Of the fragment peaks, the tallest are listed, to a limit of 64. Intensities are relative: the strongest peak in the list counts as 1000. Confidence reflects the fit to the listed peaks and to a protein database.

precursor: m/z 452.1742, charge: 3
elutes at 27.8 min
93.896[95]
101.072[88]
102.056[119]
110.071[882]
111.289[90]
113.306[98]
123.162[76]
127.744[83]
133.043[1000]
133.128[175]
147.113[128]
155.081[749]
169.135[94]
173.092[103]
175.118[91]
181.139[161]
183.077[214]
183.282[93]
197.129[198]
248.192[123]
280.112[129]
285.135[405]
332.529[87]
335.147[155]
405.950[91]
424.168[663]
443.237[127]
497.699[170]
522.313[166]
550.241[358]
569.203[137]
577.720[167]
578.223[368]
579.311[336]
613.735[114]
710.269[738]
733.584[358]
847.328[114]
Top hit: EAC(+57.02)FHC(+57.02)SQC(+57.02)R
How sure: 0.99
Mods: carbamidomethylation on C3, carbamidomethylation on C6 and carbamidomethylation on C9
Elemental formula: C52H79N19O18S3
Precursor mass error: -0.4 ppm
Bond coverage: 7 of 9
From protein: Four and a half LIM domains protein 2 (FHL2, Q14192)
Protein positions: 63-72
Protein's organism: Homo sapiens
Observed mass: 1353.501 Da
Peak annotations:
101.072  imm Q
102.056  a1
110.071  imm H
133.043  imm C(cam)
173.092  a2
175.118  y1
183.077  b2-H2O
285.135  int FH
335.147  y2
424.168  y6++
497.699  y7++
550.241  y4
569.203  y8-NH3++
577.720  y8++
710.269  y5
847.328  y6

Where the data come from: The specimen is from Homo sapiens. Experimental condition: strain: HCA2-hTert; material: primary fibroblasts; genotype: wild type; treatment: heavy SILAC labeling (13C6 Arg, 13C6 Lys); time: 4 days of labeling; medium: SILAC MEM with 15% dialyzed FBS; setting: confluent quiescent culture; fraction: 8. Peptide fragmentation: HCD.